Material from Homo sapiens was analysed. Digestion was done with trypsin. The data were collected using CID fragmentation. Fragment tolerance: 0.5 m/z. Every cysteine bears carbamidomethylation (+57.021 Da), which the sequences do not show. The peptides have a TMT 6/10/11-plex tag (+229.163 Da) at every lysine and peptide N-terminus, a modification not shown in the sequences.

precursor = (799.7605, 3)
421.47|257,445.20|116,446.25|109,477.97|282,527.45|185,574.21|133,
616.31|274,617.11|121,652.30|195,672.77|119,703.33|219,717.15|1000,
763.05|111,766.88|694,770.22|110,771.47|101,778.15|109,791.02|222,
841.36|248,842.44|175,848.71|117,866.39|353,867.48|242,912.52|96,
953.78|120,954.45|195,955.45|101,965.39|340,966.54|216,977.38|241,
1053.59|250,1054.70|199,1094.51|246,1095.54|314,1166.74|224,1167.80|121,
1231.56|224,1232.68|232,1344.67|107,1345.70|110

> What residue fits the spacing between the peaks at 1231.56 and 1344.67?
The residue matching the gap of 113.11 is leucine or isoleucine (L/I), residue mass 113.08.

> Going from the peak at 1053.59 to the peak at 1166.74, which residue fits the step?
The spacing comes out at 113.15. That corresponds to leucine or isoleucine (L/I), residue mass 113.08.

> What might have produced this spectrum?
DTPLNAIVIHEVYEEGAAAR
How sure: almost certain, 99%

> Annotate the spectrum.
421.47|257 unassigned,445.20|116 y5,446.25|109 unassigned,477.97|282 unassigned,527.45|185 b8++,574.21|133 y6,
616.31|274 y11++,617.11|121 unassigned,652.30|195 b10++,672.77|119 y12++,703.33|219 y7,717.15|1000 b11++,
763.05|111 unassigned,766.88|694 b12++,770.22|110 unassigned,771.47|101 unassigned,778.15|109 unassigned,791.02|222 unassigned,
841.36|248 b6,842.44|175 unassigned,848.71|117 unassigned,866.39|353 y8,867.48|242 y8 13C,912.52|96 b14++,
953.78|120 unassigned,954.45|195 b7,955.45|101 b7 13C,965.39|340 y9,966.54|216 y9 13C,977.38|241 b15++,
1053.59|250 b8,1054.70|199 b8 13C,1094.51|246 y10,1095.54|314 unassigned,1166.74|224 b9,1167.80|121 b9 13C,
1231.56|224 y11,1232.68|232 unassigned,1344.67|107 y12,1345.70|110 y12 13C

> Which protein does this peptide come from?
InaD-like protein (PATJ, Q8NI35), residues 1456 to 1475.

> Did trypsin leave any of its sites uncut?
None.

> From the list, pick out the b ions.
b6, b7, b8, b9, b10, b11, b12, b14 and b15.